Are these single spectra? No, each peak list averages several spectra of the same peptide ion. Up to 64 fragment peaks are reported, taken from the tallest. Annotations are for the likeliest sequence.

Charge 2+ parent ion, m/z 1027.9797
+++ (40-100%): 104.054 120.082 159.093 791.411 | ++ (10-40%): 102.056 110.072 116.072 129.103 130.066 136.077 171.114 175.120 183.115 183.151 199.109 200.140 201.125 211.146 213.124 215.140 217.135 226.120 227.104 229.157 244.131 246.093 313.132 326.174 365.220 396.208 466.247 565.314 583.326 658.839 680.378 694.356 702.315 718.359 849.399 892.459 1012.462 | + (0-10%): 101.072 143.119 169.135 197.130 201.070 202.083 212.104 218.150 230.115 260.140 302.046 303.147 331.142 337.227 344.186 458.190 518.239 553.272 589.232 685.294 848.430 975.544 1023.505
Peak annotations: 101.072 = imm Q, 102.056 = imm E, 104.054 = imm M, 136.077 = imm Y, 175.120 = y1, 246.093 = b2, 326.174 = internal-PEV, 458.190 = internal-NLDD, 466.247 = y3, 565.314 = y4, 589.232 = b5, 685.294 = b6-NH3, 694.356 = y5, 702.315 = b6, 791.411 = y6, 892.459 = y7
Peptide call: MNLDDIINSM[+15.9949]TPEVYQR, 99%
Modified residues: oxidation on M10 | Matched intensity: 38% | Order not shown by the fragments: M1-N2, L3-D5, I7-M10, Y15-Q16

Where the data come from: The material is from Escherichia coli. Fragmentation mode: HCD.